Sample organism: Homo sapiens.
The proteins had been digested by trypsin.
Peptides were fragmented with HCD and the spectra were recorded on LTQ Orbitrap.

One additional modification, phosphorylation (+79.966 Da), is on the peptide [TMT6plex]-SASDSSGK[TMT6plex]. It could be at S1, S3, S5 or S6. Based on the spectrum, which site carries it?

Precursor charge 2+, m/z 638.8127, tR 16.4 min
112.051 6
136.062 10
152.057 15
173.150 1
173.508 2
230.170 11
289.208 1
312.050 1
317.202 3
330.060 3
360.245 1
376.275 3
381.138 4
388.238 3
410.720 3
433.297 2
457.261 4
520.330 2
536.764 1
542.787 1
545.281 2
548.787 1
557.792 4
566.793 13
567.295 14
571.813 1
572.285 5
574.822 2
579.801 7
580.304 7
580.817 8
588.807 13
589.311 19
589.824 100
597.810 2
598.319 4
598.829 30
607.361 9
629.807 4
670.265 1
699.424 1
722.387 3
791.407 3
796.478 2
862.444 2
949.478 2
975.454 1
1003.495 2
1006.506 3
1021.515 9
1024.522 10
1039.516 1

S3 fits b_1 at 317.202 and b_2 at 388.238; the alternative, S1, fails to. The fragment evidence, y_4 at 607.361, b_4 at 670.265 and y_5 at 722.387, agrees with S3 but not with S5. A modification at S3 accounts for y_3 at 520.330, y_4 at 607.361 and y_5 at 722.387, whereas one at S6 does not. The peptide is [TMT6plex]-SAS[Phospho]DSSGK[TMT6plex], with the modification on S3.

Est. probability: 99%
Explained peaks: 589.82 precursor-H3PO4++, 230.17 intact tag, 607.36 y_4, 572.29 b_4-H3PO4, 457.26 b_3-H3PO4, 629.81 precursor-H2O++, 376.28 y_1, 722.39 y_5, 317.20 b_1, 388.24 b_2, 791.41 y_6-H3PO4, 433.30 y_2, 862.44 y_7-H3PO4, 520.33 y_3, 670.27 b_4, 360.25 a_2, 289.21 a_1